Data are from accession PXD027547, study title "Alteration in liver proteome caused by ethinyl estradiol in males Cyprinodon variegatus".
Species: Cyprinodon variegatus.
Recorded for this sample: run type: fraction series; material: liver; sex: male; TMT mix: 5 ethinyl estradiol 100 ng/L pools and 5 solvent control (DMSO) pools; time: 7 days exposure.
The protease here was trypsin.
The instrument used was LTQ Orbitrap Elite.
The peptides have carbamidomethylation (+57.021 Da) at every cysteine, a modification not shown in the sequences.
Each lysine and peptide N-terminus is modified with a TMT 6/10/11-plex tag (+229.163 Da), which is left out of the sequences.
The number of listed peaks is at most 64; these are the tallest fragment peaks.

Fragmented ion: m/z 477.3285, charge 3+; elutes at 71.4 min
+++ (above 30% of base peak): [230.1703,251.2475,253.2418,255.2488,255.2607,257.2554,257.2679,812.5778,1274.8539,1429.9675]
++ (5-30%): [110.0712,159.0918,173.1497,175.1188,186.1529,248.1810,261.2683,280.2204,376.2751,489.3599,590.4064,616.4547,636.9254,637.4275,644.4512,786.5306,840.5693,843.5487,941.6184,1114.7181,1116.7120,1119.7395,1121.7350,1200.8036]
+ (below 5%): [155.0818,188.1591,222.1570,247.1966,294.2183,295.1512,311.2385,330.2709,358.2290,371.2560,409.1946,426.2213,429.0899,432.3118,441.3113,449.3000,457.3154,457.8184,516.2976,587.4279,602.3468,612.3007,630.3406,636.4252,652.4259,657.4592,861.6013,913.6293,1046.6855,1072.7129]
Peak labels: 230.1703 = tag ion, 294.2183 = b1++, 371.2560 = b3++, 376.2751 = y1+, 489.3599 = y2+, 587.4279 = b1+, 590.4064 = y3+, 616.4547 = a2+, 644.4512 = b2+, 786.5306 = y5+, 812.5778 = a4+, 840.5693 = b4+, 843.5487 = y6+, 913.6293 = a5+, 941.6184 = b5+, 1429.9675 = p+
Likeliest peptide: KGPVTLK [probable]
Modifications: only the fixed ones
Molecular formula: C58[13C]12H123N12[15N]3O15
Intensity explained: 26%
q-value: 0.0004
Taxon: Cyprinodon variegatus
Order not fixed by the main ion series: none